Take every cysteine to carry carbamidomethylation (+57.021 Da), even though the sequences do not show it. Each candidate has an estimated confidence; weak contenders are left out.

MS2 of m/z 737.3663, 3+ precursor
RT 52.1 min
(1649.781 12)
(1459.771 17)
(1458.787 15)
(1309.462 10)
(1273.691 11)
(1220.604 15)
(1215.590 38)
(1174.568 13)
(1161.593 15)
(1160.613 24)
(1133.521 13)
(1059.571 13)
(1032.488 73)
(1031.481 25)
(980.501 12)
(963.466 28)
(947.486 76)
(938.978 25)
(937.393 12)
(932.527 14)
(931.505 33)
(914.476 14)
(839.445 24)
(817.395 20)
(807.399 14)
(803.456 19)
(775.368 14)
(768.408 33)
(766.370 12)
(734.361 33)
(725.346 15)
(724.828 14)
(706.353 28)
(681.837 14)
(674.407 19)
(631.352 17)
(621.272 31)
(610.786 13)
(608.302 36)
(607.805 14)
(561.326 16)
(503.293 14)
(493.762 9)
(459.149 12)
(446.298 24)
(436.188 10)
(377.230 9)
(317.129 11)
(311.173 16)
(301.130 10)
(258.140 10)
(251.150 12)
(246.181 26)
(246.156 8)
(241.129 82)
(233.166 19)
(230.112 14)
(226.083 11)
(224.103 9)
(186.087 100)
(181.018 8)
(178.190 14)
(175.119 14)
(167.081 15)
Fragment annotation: y2 +VK = 246.18; y4 +TV = 446.30; y5 +D = 561.33; y6 +L = 674.41; y7 +E = 803.46; y8 +Q = 931.51; y9 +Q = 1059.57; y10 +T = 1160.61; y11 +I = 1273.69; y13 +GQ = 1458.79; y17(2+) = 947.49; b3 +GAG = 186.09; b4 +M = 317.13; b10 = 937.39; b16 = 1649.78; b20(2+) = 1032.49; y8-NH3 = 914.48; y17-NH3(2+) = 938.98; b12-H2O = 1133.52; int P[Oxidation]GQHGQ = 621.27
Peptide call: GAGMP[Oxidation]GQHGQITQQELDTVVK
P(correct): 80%
Could also be: GAGMPGQH[Oxidation]GQITQQELDTVVK (confidence 15%)
Too few site-determining ions to place the modification firmly.
Protein's organism: Homo sapiens
Measured neutral mass: 2209.077 Da

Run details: The sample analysed here came from Homo sapiens. Experimental condition: material: retinal pigment epithelium, organelle-enriched fraction; clinical group: no AMD (Minnesota Grading System stage 1). Proteins were cut into peptides with trypsin. Acquired on Orbitrap Fusion Lumos.